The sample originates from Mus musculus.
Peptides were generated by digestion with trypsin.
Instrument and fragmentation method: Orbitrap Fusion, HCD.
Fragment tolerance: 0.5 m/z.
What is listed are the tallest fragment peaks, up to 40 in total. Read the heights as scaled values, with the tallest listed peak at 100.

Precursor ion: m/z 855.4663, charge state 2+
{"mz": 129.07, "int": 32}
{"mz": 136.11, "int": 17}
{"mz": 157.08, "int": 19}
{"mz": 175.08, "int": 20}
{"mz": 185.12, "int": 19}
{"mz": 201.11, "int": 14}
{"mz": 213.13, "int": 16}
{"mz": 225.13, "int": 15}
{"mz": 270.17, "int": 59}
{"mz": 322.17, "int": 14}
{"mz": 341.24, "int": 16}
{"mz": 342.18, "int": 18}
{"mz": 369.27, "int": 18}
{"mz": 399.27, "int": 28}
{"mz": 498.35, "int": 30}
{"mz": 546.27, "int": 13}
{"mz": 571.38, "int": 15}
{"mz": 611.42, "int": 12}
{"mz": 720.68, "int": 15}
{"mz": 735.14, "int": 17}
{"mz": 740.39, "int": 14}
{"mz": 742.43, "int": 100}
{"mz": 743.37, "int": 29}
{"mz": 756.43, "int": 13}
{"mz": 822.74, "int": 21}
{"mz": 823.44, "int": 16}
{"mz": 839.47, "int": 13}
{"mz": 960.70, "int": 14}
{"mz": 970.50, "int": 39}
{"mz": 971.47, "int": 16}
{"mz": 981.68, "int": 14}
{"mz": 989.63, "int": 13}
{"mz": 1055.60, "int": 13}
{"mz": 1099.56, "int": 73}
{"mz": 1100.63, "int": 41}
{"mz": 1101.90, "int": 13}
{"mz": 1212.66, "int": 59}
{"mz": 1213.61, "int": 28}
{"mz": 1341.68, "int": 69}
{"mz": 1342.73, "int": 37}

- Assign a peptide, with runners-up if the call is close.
  GVLVEIEDLPVSHFR (99%)

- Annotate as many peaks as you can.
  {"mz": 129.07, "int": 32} a2
{"mz": 136.11, "int": 17} ?
{"mz": 157.08, "int": 19} b2
{"mz": 175.08, "int": 20} y1
{"mz": 185.12, "int": 19} ?
{"mz": 201.11, "int": 14} ?
{"mz": 213.13, "int": 16} ?
{"mz": 225.13, "int": 15} ?
{"mz": 270.17, "int": 59} b3
{"mz": 322.17, "int": 14} y2
{"mz": 341.24, "int": 16} a4
{"mz": 342.18, "int": 18} ?
{"mz": 369.27, "int": 18} b4
{"mz": 399.27, "int": 28} ?
{"mz": 498.35, "int": 30} b5
{"mz": 546.27, "int": 13} y4
{"mz": 571.38, "int": 15} ?
{"mz": 611.42, "int": 12} b6
{"mz": 720.68, "int": 15} ?
{"mz": 735.14, "int": 17} ?
{"mz": 740.39, "int": 14} b7
{"mz": 742.43, "int": 100} y6
{"mz": 743.37, "int": 29} y6 iso1
{"mz": 756.43, "int": 13} ?
{"mz": 822.74, "int": 21} ?
{"mz": 823.44, "int": 16} ?
{"mz": 839.47, "int": 13} ?
{"mz": 960.70, "int": 14} ?
{"mz": 970.50, "int": 39} y8
{"mz": 971.47, "int": 16} y8 iso1
{"mz": 981.68, "int": 14} ?
{"mz": 989.63, "int": 13} ?
{"mz": 1055.60, "int": 13} ?
{"mz": 1099.56, "int": 73} y9
{"mz": 1100.63, "int": 41} y9 iso1
{"mz": 1101.90, "int": 13} ?
{"mz": 1212.66, "int": 59} y10
{"mz": 1213.61, "int": 28} y10 iso1
{"mz": 1341.68, "int": 69} y11
{"mz": 1342.73, "int": 37} y11 iso1

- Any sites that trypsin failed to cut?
  None present.

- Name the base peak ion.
  The peak at m/z 742.43 is assigned to y6, which represents the last 6 residues (PVSHFR), charge 1+.

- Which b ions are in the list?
  b2, b3, b4, b5, b6 and b7.